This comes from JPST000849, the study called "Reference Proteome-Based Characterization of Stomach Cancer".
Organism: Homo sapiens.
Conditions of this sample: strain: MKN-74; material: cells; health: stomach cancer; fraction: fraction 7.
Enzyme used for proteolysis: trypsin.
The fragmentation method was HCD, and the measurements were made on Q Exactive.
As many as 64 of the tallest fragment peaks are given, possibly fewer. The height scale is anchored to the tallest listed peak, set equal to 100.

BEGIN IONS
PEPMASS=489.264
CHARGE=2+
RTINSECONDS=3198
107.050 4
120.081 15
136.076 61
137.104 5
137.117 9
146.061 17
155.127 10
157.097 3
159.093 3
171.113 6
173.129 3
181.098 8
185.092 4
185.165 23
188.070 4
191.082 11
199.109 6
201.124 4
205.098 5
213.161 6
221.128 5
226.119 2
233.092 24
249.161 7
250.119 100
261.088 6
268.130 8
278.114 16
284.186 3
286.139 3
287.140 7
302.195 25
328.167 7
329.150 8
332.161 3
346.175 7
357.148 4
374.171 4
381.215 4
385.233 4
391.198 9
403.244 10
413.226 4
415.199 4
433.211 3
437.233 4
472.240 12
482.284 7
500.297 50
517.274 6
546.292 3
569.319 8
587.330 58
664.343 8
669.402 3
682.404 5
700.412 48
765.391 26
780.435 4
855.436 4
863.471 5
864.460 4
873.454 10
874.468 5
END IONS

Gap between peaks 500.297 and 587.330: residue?
It works out to 87.033, which fits serine (S) (residue mass 87.032).

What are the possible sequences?
NYLSPTFK[Label:13C(6)15N(2)], near certain, 99%

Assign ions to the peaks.
- 155.127: y1 +K[Label:13C(6)15N(2)]
- 302.195: y2 +F
- 403.244: y3 +T
- 500.297: y4 +P
- 587.330: y5 +S
- 700.412: y6 +L
- 863.471: y7 +Y
- 278.114: b2 +NY
- 391.198: b3 +L
- 137.117: y1-H2O
- 284.186: y2-H2O
- 385.233: y3-H2O
- 482.284: y4-H2O
- 569.319: y5-H2O
- 682.404: y6-H2O
- 261.088: b2-NH3
- 374.171: b3-NH3
- 250.119: a2
- 157.097: internal-SP-CO
- 171.113: internal-PT-CO
- 173.129: internal-LS-CO
- 181.098: internal-PT-H2O
- 185.092: internal-SP
- 199.109: internal-PT
- 201.124: internal-LS
- 268.130: internal-SPT-H2O
- 286.139: internal-SPT
- 328.167: internal-PTF-H2O
- 346.175: internal-PTF
- 433.211: internal-SPTF
- 120.081: imm F
- 136.076: imm Y

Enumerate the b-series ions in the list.
b2 and b3.

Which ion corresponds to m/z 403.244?
Identity of m/z 403.244: y3 - the last 3 residues (TFK), charge 1+.

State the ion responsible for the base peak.
m/z 250.119 corresponds to a2, i.e. the first 2 residues (NY), charge 1+, minus CO.